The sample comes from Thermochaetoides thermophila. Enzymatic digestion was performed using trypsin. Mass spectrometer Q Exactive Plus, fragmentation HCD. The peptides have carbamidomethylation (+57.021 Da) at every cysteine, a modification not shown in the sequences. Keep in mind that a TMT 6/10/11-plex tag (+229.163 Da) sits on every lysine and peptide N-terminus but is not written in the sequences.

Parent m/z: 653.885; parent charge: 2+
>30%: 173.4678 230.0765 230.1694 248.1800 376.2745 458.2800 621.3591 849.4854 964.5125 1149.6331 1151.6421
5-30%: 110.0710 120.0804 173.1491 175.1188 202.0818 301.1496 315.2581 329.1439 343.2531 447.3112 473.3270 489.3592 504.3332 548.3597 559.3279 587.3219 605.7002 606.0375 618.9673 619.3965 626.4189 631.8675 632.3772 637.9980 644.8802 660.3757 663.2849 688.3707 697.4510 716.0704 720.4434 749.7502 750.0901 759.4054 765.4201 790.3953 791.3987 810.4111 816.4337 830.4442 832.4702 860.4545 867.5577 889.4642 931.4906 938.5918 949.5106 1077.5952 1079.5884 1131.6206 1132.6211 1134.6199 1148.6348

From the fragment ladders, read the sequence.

Precursor at m/z 653.885 and 2+, hence neutral mass 1305.755 Da.

Reading the y ions from the C-terminus, with water plus a proton (19.018) as the start:
y1 376.2745: +357.2567 = K(+229.16)
y2 447.3112: +71.0367 = A
y3 548.3597: +101.0485 = T
y4 619.3965: +71.0368 = A
y5 720.4434: +101.0469 = T
y6 849.4854: +129.0420 = E
y7 964.5125: +115.0271 = D
From the last y ion to the intact peptide (MH+): 342.25 = L/I with the terminal +229.16

b ladder from the N-terminus, baseline proton = 1.007:
b1 343.2531: +342.2458 = L/I with the terminal +229.16
b2 458.2800: +115.0269 = D
b3 587.3219: +129.0419 = E
b4 688.3707: +101.0488 = T
b5 759.4054: +71.0347 = A
b6 860.4545: +101.0491 = T
b7 931.4906: +71.0361 = A
From the end of the b ladder to the whole peptide (MH+, less water): 357.26 = K(+229.16)

Peptide matched to the spectrum: LDETATAK, computed mass 1305.755 Da. The mass differences alone cannot distinguish L from I.

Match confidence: confident, 99%
Assigned peaks: 376.2745: y1 | 447.3112: y2 | 548.3597: y3 | 619.3965: y4 | 720.4434: y5 | 849.4854: y6 | 964.5125: y7 | 343.2531: b1 | 458.2800: b2 | 587.3219: b3 | 688.3707: b4 | 759.4054: b5 | 860.4545: b6 | 931.4906: b7 | 315.2581: a1 | 559.3279: a3 | 660.3757: a4 | 644.8802: parent-18(2+) | 230.1694: intact tag